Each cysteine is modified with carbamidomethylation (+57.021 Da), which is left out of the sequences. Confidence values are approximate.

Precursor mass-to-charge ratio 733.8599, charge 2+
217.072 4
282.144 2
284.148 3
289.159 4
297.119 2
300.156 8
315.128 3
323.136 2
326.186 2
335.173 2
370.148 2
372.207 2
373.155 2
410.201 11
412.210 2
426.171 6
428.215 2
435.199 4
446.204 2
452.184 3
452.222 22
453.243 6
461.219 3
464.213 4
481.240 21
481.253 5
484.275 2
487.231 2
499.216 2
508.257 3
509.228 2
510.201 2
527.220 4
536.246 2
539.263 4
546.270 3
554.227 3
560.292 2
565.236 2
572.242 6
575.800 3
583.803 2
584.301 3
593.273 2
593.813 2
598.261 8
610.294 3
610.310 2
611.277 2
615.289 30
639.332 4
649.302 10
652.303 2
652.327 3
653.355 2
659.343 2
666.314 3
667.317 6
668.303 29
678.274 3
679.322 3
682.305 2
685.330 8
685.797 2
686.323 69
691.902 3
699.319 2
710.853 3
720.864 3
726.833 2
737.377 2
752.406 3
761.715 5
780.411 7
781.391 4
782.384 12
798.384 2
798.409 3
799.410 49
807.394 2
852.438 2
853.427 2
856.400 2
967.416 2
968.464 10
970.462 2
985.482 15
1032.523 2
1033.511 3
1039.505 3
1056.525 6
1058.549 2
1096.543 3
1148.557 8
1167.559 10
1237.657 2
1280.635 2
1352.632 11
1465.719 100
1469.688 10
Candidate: IGEQ(-17.03)AWIAYYNR (prob. 70%) / anything else (prob. 30%)
Neutral mass: 1465.705 Da
Ion assignments:
- b(3)-H2O, 282.144
- y(2), 289.159
- b(3), 300.156
- y(3)-NH3, 435.199
- y(3), 452.222
- b(5)-H2O, 464.213
- y(4)-NH3, 598.261
- y(4), 615.289
- b(6), 668.303
- y(5), 686.323
- b(7), 781.391
- y(6)-NH3, 782.384
- y(6), 799.410
- b(8), 852.438
- y(7)-NH3, 968.464
- y(7), 985.482
- y(8)-NH3, 1039.505
- y(8), 1056.525
- y(9), 1167.559

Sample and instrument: Species of origin: Flavobacterium johnsoniae. Sample conditions: medium: CYE medium. Proteolytic enzyme: trypsin. Mass spectrometer used: timsTOF Pro.